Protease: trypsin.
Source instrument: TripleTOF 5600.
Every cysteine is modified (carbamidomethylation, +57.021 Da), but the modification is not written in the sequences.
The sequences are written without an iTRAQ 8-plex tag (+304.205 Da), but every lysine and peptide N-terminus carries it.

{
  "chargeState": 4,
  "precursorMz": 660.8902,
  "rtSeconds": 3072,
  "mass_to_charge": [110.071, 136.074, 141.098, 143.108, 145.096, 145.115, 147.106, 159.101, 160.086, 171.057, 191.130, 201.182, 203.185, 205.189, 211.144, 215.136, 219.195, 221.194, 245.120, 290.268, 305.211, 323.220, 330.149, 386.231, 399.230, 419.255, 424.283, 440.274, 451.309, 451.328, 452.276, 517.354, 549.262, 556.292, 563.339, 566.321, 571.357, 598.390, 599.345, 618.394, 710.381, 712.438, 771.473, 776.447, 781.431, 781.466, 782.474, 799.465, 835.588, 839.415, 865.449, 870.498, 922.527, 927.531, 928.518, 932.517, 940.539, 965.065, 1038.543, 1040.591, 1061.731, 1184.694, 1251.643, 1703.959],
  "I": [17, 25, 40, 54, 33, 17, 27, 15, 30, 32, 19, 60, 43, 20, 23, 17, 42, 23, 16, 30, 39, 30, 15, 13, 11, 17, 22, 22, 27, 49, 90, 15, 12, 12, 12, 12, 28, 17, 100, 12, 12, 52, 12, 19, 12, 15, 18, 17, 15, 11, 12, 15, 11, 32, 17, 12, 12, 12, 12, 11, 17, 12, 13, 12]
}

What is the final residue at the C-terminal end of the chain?
The residue is lysine (K).

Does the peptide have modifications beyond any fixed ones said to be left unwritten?
No, there is none to report.

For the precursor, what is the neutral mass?
From (m/z − 1.00728) × 4 we get 2639.532 Da.

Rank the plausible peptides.
FFLSAGLIDKIDNFK - almost certain, 99%

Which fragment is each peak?
intact tag = 305.211, a1 = 424.283, b1 = 452.276, a2 = 571.357, y2 = 598.390, b2 = 599.345, b3 = 712.438, a4 = 771.473, int(DKID) = 776.447, b4-H2O = 781.466, b4 = 799.465, b5 = 870.498, y5-H2O = 922.527, b6 = 927.531, y5 = 940.539, b12^2 = 965.065, b7 = 1040.591

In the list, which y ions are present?
y2 and y5.

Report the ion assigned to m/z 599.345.
The m/z 599.345 peak is b2, meaning the first 2 residues (FF), charge 1+.